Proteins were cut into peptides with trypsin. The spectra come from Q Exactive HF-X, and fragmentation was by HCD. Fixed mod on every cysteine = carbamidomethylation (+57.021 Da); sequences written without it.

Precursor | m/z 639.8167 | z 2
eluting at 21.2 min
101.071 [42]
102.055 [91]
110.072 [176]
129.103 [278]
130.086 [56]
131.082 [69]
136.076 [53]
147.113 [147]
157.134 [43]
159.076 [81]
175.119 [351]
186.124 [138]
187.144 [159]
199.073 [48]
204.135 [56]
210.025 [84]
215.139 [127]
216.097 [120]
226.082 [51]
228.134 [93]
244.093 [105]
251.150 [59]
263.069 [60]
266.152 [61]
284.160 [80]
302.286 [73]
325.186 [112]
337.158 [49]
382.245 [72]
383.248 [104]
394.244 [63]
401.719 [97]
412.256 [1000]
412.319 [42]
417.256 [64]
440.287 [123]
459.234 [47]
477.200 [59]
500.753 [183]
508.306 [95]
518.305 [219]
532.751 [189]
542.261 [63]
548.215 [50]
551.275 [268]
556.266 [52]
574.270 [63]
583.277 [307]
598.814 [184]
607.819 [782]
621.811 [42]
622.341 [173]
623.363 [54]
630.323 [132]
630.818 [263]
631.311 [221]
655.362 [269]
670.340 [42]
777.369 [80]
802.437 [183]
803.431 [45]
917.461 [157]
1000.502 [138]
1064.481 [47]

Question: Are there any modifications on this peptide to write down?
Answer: Yes. Modification(s): oxidation on M3.

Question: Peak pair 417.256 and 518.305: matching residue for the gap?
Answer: Difference 101.049, in line with threonine (T) (residue mass 101.048).

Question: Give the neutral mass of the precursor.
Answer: Result 1277.619 Da; calc: (m/z − 1.00728) × 2.

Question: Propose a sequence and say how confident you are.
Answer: LTM[+15.9949]DFHTNKR
Reliability: very high

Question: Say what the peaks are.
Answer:
- 110.07: Imm-H
- 175.12: y_1
- 187.14: a_2
- 215.14: b_2
- 401.72: y_6²⁺
- 417.26: y_3
- 459.23: y_7²⁺
- 477.20: b_4
- 500.75: y_8-CH4SO²⁺
- 518.31: y_4
- 532.75: y_8²⁺
- 551.28: y_9-CH4SO²⁺
- 574.27: y_9-H2O²⁺
- 583.28: y_9²⁺
- 607.82: precursor-CH4SO²⁺
- 630.82: precursor-H2O²⁺
- 631.31: precursor-NH3²⁺
- 655.36: y_5
- 802.44: y_6
- 917.46: y_7
- 1000.50: y_8-CH4SO

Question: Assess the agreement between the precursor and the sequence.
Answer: Calculated m/z 639.8166 implies an error of +0.1 ppm.

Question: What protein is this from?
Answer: 40S ribosomal protein S17 (Esi_0035_0049, D7FYT5), residues 23 to 32.

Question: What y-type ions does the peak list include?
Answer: y1, y3, y4, y5, y6, y7, y8 and y9.

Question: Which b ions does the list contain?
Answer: b2 and b4.